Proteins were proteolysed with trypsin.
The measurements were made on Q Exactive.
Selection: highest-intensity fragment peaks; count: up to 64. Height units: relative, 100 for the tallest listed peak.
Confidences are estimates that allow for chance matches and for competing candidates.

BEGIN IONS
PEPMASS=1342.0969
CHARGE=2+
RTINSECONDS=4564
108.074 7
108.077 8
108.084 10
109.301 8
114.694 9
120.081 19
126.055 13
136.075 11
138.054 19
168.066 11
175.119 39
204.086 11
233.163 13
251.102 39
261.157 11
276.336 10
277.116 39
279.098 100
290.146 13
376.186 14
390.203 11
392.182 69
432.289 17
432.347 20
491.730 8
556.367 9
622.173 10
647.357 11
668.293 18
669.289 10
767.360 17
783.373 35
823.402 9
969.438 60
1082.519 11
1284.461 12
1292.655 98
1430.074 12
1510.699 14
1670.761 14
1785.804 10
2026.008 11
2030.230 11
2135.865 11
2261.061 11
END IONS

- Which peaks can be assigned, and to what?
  {"120.081": "imm(F)", "136.075": "imm(Y)", "175.119": "y1+", "251.102": "a2+", "277.116": "internal FE", "279.098": "b2+", "290.146": "y2+", "376.186": "internal FEV", "390.203": "internal IFE", "392.182": "b3+", "668.293": "b5+", "767.360": "b6+", "783.373": "y6+", "969.438": "y8+", "1082.519": "y9+", "1292.655": "y11+", "1670.761": "y14+", "1785.804": "y15+"}

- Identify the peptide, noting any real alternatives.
  DYIFEVMDC(cam)SMPLIGEHQVEDR
Assignment confidence: near certain

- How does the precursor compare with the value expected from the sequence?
  Calculated m/z 1342.0955 implies an error of +1.1 ppm.

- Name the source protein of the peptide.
  Synapsin-2 (Syn2, Q64332), residues 383 to 404.